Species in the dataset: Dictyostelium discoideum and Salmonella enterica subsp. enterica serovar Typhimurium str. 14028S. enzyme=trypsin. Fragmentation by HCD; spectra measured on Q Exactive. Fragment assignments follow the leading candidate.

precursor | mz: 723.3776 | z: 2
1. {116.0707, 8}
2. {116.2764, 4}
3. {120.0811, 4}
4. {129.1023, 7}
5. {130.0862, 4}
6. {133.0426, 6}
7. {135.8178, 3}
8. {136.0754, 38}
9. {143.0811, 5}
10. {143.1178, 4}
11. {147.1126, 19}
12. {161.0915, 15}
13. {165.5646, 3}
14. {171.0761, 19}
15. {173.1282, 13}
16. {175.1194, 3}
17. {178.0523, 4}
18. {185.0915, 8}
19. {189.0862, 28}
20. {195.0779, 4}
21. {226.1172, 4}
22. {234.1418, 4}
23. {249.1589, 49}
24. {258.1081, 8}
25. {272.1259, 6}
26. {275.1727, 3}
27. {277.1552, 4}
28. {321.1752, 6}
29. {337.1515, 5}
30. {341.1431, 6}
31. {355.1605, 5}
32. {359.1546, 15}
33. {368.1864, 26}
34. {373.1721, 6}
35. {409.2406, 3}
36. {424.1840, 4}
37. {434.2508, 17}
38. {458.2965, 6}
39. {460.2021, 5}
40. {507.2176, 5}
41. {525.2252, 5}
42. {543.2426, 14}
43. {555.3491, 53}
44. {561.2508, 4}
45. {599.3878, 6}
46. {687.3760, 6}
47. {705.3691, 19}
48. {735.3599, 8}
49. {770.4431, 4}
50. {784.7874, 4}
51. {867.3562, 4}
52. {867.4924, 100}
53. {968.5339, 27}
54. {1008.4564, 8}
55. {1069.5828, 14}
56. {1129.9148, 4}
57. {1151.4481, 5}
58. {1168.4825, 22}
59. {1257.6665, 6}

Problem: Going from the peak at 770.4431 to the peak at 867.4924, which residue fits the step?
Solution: The interval measures 97.0493 and matches proline (P), residue mass 97.0528.

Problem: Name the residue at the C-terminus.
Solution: Lysine, K.

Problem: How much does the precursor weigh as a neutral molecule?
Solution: Result 1444.741 Da; calc: (m/z − 1.00728) × 2.

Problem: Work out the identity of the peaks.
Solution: 147.11 = y1 +K, 458.30 = y4 +PTI, 555.35 = y5 +P, 770.44 = y7 +NT, 867.49 = y8 +P, 434.25 = y8(2+), 968.53 = y9 +T, 1069.58 = y10 +T, 1257.67 = y12 +ST, 189.09 = b2 +ST, 129.10 = y1-H2O, 130.09 = y1-NH3, 171.08 = b2-H2O, 258.11 = b3-H2O, 359.15 = b4-H2O, 460.20 = b5-H2O, 561.25 = b6-H2O, 161.09 = a2, 409.24 = int PPTI

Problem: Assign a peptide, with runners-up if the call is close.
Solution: STSTTTPNTPPTIK
Match probability: 0.99